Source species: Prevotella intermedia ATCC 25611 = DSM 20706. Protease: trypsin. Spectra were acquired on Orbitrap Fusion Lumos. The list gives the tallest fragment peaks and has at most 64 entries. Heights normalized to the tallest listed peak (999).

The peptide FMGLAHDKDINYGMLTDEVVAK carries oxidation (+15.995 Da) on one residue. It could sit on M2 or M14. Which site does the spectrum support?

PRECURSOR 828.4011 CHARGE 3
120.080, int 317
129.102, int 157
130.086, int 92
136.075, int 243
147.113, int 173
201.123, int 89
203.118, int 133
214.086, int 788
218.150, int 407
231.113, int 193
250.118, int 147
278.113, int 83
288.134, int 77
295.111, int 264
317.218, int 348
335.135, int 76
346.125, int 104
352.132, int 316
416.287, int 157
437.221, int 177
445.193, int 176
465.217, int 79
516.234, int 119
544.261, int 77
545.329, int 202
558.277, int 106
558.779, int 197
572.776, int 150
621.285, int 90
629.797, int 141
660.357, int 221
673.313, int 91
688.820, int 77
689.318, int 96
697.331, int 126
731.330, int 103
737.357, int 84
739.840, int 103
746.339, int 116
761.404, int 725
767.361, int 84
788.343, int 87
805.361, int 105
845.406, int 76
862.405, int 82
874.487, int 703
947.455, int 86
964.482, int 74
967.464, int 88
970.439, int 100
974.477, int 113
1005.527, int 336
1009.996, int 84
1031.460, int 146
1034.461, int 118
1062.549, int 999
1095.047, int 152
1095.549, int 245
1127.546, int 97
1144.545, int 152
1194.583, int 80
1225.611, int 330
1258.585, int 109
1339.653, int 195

Result: site M2, FM(+15.99)GLAHDKDINYGMLTDEVVAK. The evidence from y9 at 1005.527, y10 at 1062.549 and y11 at 1225.611 fits M2 and not M14.

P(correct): 99%
Peak labels: Imm-F (120.080); y1-H2O (129.102); y1-NH3 (130.086); Imm-Y (136.075); y1 (147.113); y2-NH3 (201.123); y2 (218.150); b2-CH4SO (231.113); internal NY-CO (250.118); internal NY (278.113); b3-CH4SO (288.134); b2 (295.111); y3 (317.218); internal NYG (335.135); internal TDE (346.125); b3 (352.132); y4 (416.287); a4 (437.221); internal TDEV (445.193); b4 (465.217); b9 2+ (516.234); y5 (545.329); b10 2+ (572.776); b11-NH3 2+ (621.285); b11 2+ (629.797); y6 (660.357); b6 (673.313); b13-NH3 2+ (731.330); b13 2+ (739.840); y7 (761.404); b7 (788.343); b14 2+ (805.361); y8 (874.487); b9-CH4SO (967.464); y17 2+ (974.477); y9 (1005.527); y18 2+ (1009.996); b9 (1031.460); b18 2+ (1034.461); y10 (1062.549); y20 2+ (1095.047); y20 2+ iso1 (1095.549); b10 (1144.545); b11-CH4SO (1194.583); y11 (1225.611); b11 (1258.585); y12 (1339.653)